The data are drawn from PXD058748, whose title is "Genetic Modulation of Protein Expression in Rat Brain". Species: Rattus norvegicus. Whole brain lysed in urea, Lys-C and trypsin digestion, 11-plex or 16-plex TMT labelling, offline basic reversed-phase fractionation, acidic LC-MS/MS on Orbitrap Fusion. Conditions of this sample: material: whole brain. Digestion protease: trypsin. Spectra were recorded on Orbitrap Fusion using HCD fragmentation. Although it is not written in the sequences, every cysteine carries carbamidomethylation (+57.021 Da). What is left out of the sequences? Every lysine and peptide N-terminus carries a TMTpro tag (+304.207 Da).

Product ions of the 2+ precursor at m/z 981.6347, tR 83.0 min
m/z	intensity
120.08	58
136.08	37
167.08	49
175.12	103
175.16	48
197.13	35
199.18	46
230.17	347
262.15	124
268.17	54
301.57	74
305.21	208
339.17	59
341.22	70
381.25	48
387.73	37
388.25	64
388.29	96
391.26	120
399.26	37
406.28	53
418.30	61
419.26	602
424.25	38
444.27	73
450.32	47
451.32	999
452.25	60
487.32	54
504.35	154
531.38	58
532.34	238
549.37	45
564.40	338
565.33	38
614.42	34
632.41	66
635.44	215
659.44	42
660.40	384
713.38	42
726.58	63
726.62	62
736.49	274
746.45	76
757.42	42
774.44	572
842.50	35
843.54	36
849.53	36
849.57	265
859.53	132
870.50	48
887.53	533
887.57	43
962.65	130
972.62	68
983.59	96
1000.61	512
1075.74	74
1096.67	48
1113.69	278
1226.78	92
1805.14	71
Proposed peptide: NLQNLLILTAIK
Conf.: very strong, 99%
Other possibilities: n/a
Calculated mass: 1961.2534 Da | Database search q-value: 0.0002 | Stretches of unproven order: none
Explained peaks: {"305.21": "cleaved tag", "341.22": "internal NLL", "391.26": "a1+", "399.26": "internal ILTA", "419.26": "b1+", "451.32": "y1+", "504.35": "a2+", "532.34": "b2+", "564.40": "y2+", "632.41": "a3+", "635.44": "y3+", "660.40": "b3+", "736.49": "y4+", "746.45": "a4+", "757.42": "b4-NH3+", "774.44": "b4+", "849.57": "y5+", "859.53": "a5+", "870.50": "b5-NH3+", "887.53": "b5+", "962.65": "y6+", "972.62": "a6+", "983.59": "b6-NH3+", "1000.61": "b6+", "1075.74": "y7+", "1096.67": "b7-NH3+", "1113.69": "b7+", "1226.78": "b8+"}